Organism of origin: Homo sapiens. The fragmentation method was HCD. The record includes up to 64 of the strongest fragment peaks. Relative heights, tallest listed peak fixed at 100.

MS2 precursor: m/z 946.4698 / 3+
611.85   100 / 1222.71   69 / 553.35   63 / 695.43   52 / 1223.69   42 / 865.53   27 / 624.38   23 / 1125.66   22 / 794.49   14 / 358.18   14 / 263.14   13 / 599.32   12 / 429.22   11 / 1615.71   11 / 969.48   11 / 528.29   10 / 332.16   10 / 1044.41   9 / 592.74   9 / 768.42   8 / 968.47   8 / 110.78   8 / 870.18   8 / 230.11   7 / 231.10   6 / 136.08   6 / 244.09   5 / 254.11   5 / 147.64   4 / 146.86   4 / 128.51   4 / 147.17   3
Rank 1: EGGYHGDEGAAGTITQAPPYAVAAPPLAR, probability 90%
PTMs: none
Elemental formula: C125H189N35O41
Theoretical neutral mass: 2836.3780 Da
Precursor mass error: +3.4 ppm
Explained intensity: 79%
Bond coverage: 9 of 28
Organism: Homo sapiens
Observed mass: 2836.388 Da
Order not fixed by the main ion series: E1-G3, Y4-A11, G12-A17, P19-Y20, P25-R29
Annotation: 136.08 (immonium Y); 230.11 (int. TQ); 244.09 (b3); 332.16 (int. PYA); 358.18 (int. PPY); 429.22 (int. APPY); 528.29 (int. PPYAV); 553.35 (y5); 592.74 (b13-H2O²⁺); 599.32 (int. PPYAVA); 611.85 (y12²⁺); 624.38 (y6); 695.43 (y7); 794.49 (y8); 865.53 (y9); 1044.41 (b11); 1125.66 (y11); 1222.71 (y12); 1615.71 (b17)